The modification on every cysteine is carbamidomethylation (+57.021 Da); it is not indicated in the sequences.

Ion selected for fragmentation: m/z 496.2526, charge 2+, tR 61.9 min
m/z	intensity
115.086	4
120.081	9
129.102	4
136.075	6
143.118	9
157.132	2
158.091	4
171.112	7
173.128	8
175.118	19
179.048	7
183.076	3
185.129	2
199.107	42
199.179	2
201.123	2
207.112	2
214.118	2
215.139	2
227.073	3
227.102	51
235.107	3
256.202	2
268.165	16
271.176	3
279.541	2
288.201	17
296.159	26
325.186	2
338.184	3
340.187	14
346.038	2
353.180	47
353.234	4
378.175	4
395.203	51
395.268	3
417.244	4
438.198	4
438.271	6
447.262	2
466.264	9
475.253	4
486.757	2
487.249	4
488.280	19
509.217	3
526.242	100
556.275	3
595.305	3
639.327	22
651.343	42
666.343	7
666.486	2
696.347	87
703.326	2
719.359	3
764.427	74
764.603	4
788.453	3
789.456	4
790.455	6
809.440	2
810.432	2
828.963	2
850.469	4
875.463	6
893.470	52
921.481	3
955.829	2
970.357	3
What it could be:
  [-17.0265]-QAIGLMGYR - confident
Elemental formula: C44H70N12O12S
Calculated monoisotopic mass: 990.4957 Da
Error: -5.1 ppm
Intensity explained: 49%
From protein: Grancalcin (GCA, P28676)
Location: 146-154
Taxon: Homo sapiens
Measured neutral mass: 990.491 Da
Peaks accounted for:
y_1	175.118
y_2	338.184
y_3	395.203
y_4	526.242
y_5	639.327
y_6	696.347
b_2	183.076
b_3	296.159
b_4	353.180
b_5	466.264
y_1-NH3	158.091
y_3-NH3	378.175
y_4-NH3	509.217
a_3	268.165
a_4	325.186
a_5	438.271
prec-H2O^2	487.249
internal IG-CO	143.118
internal AI-CO	157.132
internal IG	171.112
internal AI	185.129
Imm-Y	136.075

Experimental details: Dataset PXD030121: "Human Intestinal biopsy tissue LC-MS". organism=Homo sapiens. Digest: trypsin. Tandem mass spectra were obtained on Orbitrap Exploris 480 by means of HCD fragmentation.